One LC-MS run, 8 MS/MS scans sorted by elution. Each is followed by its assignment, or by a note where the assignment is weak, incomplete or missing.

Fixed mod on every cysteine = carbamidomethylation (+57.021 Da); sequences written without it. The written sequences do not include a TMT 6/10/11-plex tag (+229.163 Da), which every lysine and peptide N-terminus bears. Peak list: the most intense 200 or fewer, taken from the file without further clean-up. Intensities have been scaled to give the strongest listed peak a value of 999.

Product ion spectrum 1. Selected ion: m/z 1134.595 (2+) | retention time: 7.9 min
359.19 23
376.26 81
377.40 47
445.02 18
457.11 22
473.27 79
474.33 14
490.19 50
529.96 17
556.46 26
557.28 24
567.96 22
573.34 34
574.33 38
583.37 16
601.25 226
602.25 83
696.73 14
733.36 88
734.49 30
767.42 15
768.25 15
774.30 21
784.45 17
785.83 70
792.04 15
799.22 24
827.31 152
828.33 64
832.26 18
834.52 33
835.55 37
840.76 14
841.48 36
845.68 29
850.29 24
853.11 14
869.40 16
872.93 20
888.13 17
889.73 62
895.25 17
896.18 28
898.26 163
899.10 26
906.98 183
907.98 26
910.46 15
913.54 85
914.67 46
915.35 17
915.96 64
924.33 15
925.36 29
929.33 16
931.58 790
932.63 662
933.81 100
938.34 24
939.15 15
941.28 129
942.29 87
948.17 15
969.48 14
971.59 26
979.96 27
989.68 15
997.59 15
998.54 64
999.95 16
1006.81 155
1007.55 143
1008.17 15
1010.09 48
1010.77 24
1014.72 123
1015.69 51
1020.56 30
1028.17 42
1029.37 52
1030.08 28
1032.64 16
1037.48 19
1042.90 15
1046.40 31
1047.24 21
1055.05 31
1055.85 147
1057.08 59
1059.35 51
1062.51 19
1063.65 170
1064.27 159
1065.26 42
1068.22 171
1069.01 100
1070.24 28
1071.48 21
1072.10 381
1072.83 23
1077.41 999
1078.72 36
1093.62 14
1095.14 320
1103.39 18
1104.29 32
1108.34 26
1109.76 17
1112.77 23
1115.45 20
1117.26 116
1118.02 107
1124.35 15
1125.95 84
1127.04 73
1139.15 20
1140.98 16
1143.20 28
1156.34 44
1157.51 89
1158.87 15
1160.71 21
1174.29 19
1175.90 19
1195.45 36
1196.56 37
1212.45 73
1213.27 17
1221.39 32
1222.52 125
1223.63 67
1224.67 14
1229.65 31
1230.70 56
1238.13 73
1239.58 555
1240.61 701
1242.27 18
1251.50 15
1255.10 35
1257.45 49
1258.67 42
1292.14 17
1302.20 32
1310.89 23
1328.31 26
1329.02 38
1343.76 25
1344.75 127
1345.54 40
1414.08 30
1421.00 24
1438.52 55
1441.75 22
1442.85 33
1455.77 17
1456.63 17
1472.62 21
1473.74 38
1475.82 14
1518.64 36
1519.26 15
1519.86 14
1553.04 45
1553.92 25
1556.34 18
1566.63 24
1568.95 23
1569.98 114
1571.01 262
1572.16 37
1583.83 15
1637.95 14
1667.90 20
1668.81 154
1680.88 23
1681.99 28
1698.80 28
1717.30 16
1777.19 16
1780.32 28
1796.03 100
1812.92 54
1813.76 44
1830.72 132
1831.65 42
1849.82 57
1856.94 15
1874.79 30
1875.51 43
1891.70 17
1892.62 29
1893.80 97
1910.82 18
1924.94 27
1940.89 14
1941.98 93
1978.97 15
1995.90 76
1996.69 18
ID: ENQPENSQT[+79.9663]PTKK
Estimated probability: 0.98
Explained intensity: 31%
Protein's organism: Homo sapiens
What each peak is: y1 = 376.26 | y2 = 733.36 | y3 = 834.52 | y4 = 931.58 | y6 = 1240.61 | y8 = 1441.75 | y10 = 1667.90 | y11 = 1796.03 | b2 = 473.27 | b3 = 601.25 | b5 = 827.31 | b6 = 941.28 | y4-H2O = 913.54 | y5-H3PO4 = 1014.72 | y7-H3PO4 = 1229.65 | y8-H3PO4 = 1343.76 | y12-H3PO4^2+ = 906.98 | b9-H3PO4 = 1239.58 | b11-NH3 = 1518.64 | b12-H2O = 1874.79 | a3 = 573.34 | y11^2+ or b12-H3PO4^2+ = 898.26 | b2 iso1 = 474.33 | b3 iso1 = 602.25 | y2 iso1 = 734.49 | b5 iso1 = 828.33 | y4-H2O iso1 = 914.67 | b6 iso1 = 942.29 | y5-H3PO4 iso1 = 1015.69

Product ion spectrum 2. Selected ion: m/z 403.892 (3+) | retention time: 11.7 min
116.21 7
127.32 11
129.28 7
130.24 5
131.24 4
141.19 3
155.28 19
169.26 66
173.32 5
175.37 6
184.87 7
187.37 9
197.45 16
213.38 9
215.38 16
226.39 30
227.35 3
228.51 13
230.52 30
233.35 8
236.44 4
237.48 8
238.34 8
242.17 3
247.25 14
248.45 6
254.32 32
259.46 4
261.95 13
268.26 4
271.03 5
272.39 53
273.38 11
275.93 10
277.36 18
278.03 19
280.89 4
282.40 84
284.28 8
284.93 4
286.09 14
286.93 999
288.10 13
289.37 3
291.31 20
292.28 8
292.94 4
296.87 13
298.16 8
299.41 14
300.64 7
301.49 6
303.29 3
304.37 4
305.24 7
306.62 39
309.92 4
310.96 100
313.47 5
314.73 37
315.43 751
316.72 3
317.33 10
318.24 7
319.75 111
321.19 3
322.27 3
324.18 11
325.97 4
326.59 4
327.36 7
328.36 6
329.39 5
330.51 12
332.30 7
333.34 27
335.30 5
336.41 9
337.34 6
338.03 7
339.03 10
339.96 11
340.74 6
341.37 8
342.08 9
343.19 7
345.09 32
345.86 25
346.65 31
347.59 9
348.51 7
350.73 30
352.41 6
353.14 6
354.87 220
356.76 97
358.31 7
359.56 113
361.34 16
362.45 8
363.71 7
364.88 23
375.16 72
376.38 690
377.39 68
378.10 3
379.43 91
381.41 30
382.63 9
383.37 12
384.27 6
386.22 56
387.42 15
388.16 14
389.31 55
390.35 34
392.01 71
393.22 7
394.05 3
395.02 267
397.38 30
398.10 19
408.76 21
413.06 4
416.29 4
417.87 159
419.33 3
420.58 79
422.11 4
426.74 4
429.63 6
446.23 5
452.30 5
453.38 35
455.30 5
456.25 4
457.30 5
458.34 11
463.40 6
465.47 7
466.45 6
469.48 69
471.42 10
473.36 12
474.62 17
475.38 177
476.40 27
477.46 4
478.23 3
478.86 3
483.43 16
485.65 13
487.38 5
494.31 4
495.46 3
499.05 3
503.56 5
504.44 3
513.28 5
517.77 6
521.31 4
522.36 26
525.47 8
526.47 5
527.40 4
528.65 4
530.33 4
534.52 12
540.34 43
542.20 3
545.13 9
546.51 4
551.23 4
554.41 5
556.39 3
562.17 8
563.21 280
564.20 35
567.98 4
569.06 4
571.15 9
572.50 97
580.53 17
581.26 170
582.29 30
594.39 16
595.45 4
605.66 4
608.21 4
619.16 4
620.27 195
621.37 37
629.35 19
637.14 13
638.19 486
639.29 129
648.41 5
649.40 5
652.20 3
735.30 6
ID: S[+79.9663]PSGPVK
Estimated probability: 0.90
Explained intensity: 59%
Protein's organism: Homo sapiens
What each peak is: y1 = 376.38 | y2 = 475.38 | y3 = 572.50 | y3^2+ = 286.93 | y4^2+ = 315.43 | b1 = 397.38 | b3 = 581.26 | b4 = 638.19 | b6^2+ = 417.87 | b3-H2O = 563.21 | b4-H3PO4 = 540.34 | b4-H2O = 620.27 | b4-H2O^2+ = 310.96 | y1 iso1 = 377.39 | y2 iso1 = 476.40 | b3-H2O iso1 = 564.20 | b3 iso1 = 582.29 | b4-H2O iso1 = 621.37 | b4 iso1 = 639.29

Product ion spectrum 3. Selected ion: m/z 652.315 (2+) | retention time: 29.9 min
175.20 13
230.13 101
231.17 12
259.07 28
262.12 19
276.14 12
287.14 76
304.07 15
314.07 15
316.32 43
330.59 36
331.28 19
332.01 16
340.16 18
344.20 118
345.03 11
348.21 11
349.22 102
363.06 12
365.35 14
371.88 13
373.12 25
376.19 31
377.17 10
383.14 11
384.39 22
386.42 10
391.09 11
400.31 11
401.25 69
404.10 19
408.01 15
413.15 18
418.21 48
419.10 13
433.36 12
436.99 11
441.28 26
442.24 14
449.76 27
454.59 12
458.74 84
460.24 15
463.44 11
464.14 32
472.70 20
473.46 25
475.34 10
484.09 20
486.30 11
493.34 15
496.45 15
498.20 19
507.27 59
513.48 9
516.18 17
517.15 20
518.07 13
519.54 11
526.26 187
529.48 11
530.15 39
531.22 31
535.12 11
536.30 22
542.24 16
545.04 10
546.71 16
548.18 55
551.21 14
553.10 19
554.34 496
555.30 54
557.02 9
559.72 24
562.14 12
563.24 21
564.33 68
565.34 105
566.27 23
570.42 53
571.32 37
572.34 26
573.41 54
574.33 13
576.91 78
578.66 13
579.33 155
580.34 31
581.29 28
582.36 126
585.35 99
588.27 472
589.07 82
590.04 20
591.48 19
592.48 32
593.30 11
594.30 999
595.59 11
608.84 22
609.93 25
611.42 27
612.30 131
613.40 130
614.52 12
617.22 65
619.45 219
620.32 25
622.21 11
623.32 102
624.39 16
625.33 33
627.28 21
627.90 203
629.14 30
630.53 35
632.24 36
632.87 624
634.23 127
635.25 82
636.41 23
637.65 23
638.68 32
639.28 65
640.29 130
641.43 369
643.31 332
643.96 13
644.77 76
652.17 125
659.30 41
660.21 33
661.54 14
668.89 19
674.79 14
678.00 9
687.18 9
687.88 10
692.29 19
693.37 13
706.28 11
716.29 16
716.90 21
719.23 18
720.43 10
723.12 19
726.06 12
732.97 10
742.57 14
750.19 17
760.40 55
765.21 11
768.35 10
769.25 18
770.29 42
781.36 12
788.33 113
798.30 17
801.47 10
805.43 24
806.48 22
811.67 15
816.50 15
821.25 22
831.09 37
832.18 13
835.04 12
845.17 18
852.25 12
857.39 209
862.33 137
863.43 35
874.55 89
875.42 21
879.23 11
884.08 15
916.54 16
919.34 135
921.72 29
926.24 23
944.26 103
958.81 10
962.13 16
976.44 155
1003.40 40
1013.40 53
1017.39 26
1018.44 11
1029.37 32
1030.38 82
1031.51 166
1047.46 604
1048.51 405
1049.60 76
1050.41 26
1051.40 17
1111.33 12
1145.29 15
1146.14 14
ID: GGPISFS[+79.9663]SSR
Estimated probability: 0.60
Close rivals: GGPISFSS[+79.9663]SR, probability 0.25; GGPISFSSS[+79.9663]R, probability 0.15
Protein's organism: Homo sapiens
What each peak is for the leading candidate: y3 = 349.22 | y9 = 1017.39 | b1 = 287.14 | b2 = 344.20 | b3 = 441.28 | b4 = 554.34 | b5 = 641.43 | b6 = 788.33 | y4-H3PO4 = 418.21 | y5-H3PO4 = 565.34 | y8-H3PO4 = 862.33 | y9-H3PO4 = 919.34 | b4-H2O = 536.30 | b5-H2O = 623.32 | b7-H3PO4 = 857.39 | b9-H3PO4 = 1031.51 | a2 = 316.32 | a4 = 526.26 | p-H2O^2+ = 643.31 | y4-H3PO4 iso1 = 419.10 | b4 iso1 = 555.30 | y5-H3PO4 iso1 = 566.27 | b5-H2O iso1 = 624.39 | y9 iso1 = 1018.44

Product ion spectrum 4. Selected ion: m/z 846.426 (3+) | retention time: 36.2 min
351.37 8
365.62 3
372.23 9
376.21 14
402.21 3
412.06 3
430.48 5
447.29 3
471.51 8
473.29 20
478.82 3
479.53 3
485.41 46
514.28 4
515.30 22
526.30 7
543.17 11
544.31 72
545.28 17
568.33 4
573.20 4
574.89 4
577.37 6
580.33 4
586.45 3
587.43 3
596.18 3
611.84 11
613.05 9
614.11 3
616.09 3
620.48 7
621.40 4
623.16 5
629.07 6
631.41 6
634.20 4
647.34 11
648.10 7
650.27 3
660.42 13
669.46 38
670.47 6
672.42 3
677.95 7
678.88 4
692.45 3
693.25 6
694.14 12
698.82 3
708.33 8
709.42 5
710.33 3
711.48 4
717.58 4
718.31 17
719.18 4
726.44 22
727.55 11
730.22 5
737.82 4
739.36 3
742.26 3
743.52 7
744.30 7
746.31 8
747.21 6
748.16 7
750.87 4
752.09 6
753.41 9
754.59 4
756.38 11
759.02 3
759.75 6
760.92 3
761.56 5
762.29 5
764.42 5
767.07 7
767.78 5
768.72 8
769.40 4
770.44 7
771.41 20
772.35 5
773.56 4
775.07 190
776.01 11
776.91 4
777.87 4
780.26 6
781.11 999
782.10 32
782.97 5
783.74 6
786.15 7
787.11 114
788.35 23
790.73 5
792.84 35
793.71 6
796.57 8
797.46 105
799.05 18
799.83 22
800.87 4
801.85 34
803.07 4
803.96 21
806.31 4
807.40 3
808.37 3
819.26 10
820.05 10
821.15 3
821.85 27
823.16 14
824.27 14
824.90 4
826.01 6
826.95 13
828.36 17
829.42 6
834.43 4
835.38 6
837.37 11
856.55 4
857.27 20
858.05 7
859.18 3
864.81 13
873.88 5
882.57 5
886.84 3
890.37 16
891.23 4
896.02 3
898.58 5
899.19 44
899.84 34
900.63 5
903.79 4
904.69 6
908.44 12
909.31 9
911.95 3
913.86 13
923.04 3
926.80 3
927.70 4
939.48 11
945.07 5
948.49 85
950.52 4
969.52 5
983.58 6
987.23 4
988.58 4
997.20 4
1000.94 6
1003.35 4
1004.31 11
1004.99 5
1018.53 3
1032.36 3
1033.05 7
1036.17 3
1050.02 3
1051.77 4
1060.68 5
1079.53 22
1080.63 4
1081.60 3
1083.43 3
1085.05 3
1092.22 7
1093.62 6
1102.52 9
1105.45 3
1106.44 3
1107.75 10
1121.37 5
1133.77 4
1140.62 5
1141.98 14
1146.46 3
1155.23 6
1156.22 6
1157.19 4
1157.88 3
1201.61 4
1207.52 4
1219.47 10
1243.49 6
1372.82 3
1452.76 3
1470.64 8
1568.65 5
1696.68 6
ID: KRPEPSS[+79.9663]DYDLS[+79.9663]PAK
Estimated probability: 0.55
Close rivals: KRPEPS[+79.9663]SDYDLS[+79.9663]PAK, probability 0.45
Protein's organism: Homo sapiens
What each peak is for the leading candidate: y3 = 544.31 | b4^2+ = 485.41 | b9^2+ = 799.83 | b8-H3PO4^2+ = 669.46 | b12-H3PO4^2+ = 948.49 | y3 iso1 = 545.28

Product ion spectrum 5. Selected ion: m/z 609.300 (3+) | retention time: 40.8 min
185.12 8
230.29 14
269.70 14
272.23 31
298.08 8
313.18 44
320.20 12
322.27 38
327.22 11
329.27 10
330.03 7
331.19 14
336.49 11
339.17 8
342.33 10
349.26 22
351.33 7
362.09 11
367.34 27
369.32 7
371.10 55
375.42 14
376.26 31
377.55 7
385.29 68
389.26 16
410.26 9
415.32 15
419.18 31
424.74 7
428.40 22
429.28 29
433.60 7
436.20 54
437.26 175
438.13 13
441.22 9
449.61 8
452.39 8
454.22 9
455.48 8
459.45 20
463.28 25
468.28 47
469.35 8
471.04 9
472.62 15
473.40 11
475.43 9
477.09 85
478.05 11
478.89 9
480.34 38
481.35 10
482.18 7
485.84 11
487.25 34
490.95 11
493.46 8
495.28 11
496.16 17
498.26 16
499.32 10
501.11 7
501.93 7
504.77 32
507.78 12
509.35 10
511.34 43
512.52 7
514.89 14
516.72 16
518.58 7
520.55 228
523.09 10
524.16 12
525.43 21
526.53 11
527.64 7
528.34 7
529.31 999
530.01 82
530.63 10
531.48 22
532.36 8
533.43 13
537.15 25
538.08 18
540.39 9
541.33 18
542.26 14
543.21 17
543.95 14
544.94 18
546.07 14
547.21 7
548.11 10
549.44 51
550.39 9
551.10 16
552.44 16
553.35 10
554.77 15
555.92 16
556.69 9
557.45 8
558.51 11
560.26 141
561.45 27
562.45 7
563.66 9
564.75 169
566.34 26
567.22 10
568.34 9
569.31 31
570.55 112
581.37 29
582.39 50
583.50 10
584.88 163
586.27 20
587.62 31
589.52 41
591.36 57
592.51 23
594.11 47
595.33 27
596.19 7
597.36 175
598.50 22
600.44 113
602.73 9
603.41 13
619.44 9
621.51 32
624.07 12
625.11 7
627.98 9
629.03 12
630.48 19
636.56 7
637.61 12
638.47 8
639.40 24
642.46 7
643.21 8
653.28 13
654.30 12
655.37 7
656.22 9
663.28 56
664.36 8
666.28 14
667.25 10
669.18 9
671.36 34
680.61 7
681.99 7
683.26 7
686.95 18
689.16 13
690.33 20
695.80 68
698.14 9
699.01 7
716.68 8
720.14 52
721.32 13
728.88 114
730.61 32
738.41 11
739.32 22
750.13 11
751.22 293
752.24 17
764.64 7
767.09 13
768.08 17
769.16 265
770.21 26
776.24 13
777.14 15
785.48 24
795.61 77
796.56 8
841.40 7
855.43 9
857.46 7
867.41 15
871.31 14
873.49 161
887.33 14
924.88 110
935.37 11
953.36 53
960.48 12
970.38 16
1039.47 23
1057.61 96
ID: SST[+79.9663]PSPSPLNLSSSR
Estimated probability: 0.80
Close rivals: SSTPS[+79.9663]PSPLNLSSSR, probability 0.10; SS[+79.9663]TPSPSPLNLSSSR, probability 0.05
Protein's organism: Homo sapiens
What each peak is for the leading candidate: y3 = 349.26 | y4 = 436.20 | y6 = 663.28 | y8 = 873.49 | y8^2+ = 437.26 | y10 = 1057.61 | y10^2+ = 529.31 | y12^2+ = 621.51 | b5 = 769.16 | b7 = 953.36 | y4-NH3 = 419.18 | b3-H3PO4 = 487.25 | b5-H3PO4 = 671.36 | b5-H2O = 751.22 | b12-H3PO4^2+ = 690.33 | a2 = 376.26 | b7^2+ or b8-H3PO4^2+ = 477.09 | y10-H2O^2+ or y10-NH3^2+ = 520.55 | y6 iso1 = 664.36 | b5-H2O iso1 = 752.24 | b5 iso1 = 770.21

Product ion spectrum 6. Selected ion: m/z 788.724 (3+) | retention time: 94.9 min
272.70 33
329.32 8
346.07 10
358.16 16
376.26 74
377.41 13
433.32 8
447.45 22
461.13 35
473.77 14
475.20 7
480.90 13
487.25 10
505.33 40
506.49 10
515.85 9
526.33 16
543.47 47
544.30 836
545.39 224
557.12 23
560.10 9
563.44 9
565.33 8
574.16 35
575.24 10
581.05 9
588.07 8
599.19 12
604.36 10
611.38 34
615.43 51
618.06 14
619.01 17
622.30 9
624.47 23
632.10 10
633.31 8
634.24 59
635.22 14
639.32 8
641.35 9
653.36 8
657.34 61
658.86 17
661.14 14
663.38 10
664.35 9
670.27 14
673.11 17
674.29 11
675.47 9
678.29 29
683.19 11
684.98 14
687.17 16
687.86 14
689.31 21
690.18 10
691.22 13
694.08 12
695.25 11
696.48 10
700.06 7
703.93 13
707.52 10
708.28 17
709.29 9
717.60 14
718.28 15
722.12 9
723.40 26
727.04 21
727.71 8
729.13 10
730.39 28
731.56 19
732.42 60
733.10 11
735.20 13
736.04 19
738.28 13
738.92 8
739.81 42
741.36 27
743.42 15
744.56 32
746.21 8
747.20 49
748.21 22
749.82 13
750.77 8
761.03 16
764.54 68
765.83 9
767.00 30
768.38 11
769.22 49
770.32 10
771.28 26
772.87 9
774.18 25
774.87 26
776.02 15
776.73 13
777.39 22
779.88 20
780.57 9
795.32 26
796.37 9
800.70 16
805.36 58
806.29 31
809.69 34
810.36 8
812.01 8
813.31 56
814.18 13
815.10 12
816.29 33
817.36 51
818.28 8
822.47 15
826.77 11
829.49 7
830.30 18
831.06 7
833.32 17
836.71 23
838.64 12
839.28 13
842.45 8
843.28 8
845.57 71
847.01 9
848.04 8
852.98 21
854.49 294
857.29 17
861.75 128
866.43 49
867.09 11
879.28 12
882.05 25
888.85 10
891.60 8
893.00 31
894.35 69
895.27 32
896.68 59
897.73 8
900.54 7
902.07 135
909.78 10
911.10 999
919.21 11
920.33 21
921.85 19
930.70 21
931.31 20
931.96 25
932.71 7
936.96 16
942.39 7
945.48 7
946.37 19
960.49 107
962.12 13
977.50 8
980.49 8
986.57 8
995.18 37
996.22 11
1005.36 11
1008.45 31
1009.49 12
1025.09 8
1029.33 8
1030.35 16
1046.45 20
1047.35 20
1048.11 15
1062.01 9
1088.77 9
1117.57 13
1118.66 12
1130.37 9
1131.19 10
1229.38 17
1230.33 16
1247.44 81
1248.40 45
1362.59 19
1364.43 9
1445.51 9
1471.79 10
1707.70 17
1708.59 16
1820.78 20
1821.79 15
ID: SDS[+79.9663]TLFSTVDTDEIPAK
Estimated probability: 0.65
Close rivals: SDST[+79.9663]LFSTVDTDEIPAK, probability 0.15; S[+79.9663]DSTLFSTVDTDEIPAK, probability 0.15
Protein's organism: Homo sapiens
What each peak is for the leading candidate: y1 = 376.26 | y3 = 544.30 | y3^2+ = 272.70 | y4 = 657.34 | b5 = 813.31 | b6 = 960.49 | b7 = 1047.35 | b9 = 1247.44 | b9^2+ = 624.47 | b11^2+ = 732.42 | b13^2+ = 854.49 | b14^2+ = 911.10 | b5-H2O = 795.32 | b9-H2O^2+ = 615.43 | b11-H2O^2+ = 723.40 | b13-H3PO4^2+ = 805.36 | b14-H3PO4^2+ = 861.75 | b14-H2O^2+ = 902.07 | y1 iso1 = 377.41 | y3 iso1 = 545.39 | b5-H2O iso1 = 796.37 | b5 iso1 = 814.18 | b9 iso1 = 1248.40

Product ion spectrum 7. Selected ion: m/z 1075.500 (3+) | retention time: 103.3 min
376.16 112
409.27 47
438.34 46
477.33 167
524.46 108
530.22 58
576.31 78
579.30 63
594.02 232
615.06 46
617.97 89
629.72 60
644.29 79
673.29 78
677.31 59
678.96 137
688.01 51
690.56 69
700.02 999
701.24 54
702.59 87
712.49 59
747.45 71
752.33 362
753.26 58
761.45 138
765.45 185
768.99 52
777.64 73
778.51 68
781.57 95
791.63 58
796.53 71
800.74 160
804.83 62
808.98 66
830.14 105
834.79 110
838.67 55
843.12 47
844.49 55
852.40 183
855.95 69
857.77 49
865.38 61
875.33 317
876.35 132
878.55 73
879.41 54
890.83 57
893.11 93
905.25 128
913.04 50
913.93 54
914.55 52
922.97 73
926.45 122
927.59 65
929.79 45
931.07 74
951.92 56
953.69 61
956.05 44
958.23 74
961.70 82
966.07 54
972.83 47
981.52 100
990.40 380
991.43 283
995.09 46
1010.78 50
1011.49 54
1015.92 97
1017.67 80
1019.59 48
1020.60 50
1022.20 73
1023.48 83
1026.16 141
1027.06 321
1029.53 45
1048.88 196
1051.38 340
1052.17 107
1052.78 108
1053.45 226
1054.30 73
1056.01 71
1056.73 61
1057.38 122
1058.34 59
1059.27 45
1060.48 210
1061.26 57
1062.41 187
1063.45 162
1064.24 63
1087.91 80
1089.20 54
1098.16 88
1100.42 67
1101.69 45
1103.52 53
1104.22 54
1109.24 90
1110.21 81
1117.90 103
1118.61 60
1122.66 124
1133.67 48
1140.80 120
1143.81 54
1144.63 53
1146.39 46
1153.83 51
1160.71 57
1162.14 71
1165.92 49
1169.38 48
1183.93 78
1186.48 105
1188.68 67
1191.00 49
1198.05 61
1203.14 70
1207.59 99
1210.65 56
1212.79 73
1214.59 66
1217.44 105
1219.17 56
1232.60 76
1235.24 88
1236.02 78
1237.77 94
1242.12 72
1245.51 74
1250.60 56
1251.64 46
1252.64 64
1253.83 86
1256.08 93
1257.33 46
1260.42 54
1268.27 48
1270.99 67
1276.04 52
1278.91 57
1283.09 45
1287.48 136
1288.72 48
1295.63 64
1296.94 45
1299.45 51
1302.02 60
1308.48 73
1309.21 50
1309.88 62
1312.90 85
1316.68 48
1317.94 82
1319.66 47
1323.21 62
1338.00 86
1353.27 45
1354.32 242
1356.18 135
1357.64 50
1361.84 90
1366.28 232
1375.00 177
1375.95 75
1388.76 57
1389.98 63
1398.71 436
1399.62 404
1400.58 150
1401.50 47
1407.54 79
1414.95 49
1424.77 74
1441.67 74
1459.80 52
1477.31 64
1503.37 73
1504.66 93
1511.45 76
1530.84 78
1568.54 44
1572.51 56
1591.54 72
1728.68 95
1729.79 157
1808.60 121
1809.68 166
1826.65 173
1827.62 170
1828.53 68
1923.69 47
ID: QFDEES[+79.9663]LESFSSMPDPVDPTTVTK
Estimated probability: 0.80
Close rivals: QFDEESLES[+79.9663]FSSMPDPVDPTTVTK, probability 0.10
Protein's organism: Homo sapiens
What each peak is for the leading candidate: y1 = 376.16 | y2 = 477.33 | y3 = 576.31 | y4 = 677.31 | y6 = 875.33 | y7 = 990.40 | y9 = 1186.48 | y9^2+ = 594.02 | y11 = 1398.71 | y11^2+ = 700.02 | y12^2+ = 765.45 | y14^2+ = 852.40 | y15^2+ = 926.45 | b8 = 1287.48 | b13 = 1826.65 | b14 = 1923.69 | b17^2+ = 1117.90 | b22^2+ = 1375.00 | b7-H3PO4 = 1060.48 | b13-H3PO4 = 1728.68 | y5-NH3 or b10^2+ = 761.45 | y6 iso1 = 876.35 | y7 iso1 = 991.43 | y11 iso1 = 1399.62 | b13 iso1 = 1827.62

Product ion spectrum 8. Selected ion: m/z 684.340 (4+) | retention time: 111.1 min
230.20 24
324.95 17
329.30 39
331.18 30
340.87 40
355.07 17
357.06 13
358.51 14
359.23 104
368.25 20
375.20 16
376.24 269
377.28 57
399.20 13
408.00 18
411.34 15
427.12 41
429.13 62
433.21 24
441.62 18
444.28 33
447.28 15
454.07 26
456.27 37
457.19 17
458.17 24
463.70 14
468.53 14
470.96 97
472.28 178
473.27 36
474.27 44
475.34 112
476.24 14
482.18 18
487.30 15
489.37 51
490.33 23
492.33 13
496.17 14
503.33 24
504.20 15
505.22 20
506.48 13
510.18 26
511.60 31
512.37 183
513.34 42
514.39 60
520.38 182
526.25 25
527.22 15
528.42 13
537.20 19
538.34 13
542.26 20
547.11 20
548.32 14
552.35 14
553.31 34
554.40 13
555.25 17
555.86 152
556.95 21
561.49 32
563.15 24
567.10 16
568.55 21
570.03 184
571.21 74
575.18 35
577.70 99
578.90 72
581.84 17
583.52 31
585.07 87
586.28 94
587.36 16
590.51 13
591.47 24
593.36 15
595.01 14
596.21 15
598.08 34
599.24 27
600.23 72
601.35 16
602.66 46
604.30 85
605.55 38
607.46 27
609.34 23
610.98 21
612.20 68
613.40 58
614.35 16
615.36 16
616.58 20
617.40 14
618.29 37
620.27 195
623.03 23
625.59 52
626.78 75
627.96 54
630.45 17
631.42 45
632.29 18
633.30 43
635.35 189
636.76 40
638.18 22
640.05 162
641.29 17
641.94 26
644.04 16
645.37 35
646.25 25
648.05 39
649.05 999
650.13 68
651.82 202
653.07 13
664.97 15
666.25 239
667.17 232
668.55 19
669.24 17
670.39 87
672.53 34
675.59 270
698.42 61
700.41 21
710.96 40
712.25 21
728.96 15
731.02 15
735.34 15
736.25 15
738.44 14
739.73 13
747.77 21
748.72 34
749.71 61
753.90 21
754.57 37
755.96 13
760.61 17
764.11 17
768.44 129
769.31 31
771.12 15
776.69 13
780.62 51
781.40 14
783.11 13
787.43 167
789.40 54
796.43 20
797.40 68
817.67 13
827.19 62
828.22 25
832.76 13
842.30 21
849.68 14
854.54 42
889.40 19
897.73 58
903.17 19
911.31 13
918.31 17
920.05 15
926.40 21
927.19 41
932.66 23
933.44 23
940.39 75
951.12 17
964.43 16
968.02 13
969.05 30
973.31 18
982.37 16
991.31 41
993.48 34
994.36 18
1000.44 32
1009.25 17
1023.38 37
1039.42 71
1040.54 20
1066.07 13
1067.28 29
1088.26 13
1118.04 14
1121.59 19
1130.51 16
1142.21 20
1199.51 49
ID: SLDS[+79.9663]DLSDGPVTVQEFMEVK
Estimated probability: 0.55
Close rivals: S[+79.9663]LDSDLSDGPVTVQEFMEVK, probability 0.40
Protein's organism: Homo sapiens
What each peak is for the leading candidate: y1 = 376.24 | y2 = 475.34 | y3 = 604.30 | y9^2+ = 670.39 | y11^2+ = 768.44 | b4 = 712.25 | b6 = 940.39 | b6^2+ = 470.96 | b9 = 1199.51 | b10^2+ = 649.05 | y1-NH3 = 359.23 | y3-H2O = 586.28 | b10-H2O^2+ = 640.05 | y1 iso1 = 377.28 | y2 iso1 = 476.24 | y3-H2O iso1 = 587.36

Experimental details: Sample organism: Homo sapiens. Recorded for this sample: strain: HEK293T; material: cells; extract: phosphopeptide enrichment (Fe-NTA); fraction: 5. Enzymatic digestion was performed using trypsin. Instrument: Orbitrap Fusion Lumos; fragmentation: CID. Fragments were measured at unit resolution, so match them within 0.5 m/z.